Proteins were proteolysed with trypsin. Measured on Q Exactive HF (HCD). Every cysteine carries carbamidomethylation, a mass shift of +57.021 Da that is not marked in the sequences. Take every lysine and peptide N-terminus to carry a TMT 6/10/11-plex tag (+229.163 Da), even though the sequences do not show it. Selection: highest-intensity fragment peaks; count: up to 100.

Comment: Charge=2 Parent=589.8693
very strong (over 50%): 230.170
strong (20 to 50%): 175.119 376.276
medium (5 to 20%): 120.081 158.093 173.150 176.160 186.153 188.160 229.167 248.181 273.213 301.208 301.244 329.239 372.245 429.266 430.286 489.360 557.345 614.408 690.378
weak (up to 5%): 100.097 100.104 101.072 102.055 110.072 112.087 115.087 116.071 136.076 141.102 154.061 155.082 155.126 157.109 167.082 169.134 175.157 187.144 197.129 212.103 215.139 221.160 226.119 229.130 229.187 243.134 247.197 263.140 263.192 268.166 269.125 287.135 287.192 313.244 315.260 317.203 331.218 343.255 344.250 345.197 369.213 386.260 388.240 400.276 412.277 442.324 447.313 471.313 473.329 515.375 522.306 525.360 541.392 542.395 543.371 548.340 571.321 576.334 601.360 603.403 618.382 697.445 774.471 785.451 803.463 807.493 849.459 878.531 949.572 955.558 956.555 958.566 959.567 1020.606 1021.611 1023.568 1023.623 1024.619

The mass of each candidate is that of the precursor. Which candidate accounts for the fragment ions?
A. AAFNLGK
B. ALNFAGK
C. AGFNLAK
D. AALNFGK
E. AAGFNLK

The peptide is AAGFNLK (E).

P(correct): 98%
Fragment assignments: 120.08 [imm F], 230.17 [tag ion], 273.21 [a(1)], 301.21 [b(1)], 344.25 [a(2)], 372.25 [b(2)], 376.28 [y(1)], 429.27 [b(3)], 489.36 [y(2)], 548.34 [a(4)], 576.33 [b(4)], 603.40 [y(3)], 690.38 [b(5)], 785.45 [b(6)-H2O], 803.46 [b(6)], 807.49 [y(5)], 878.53 [y(6)]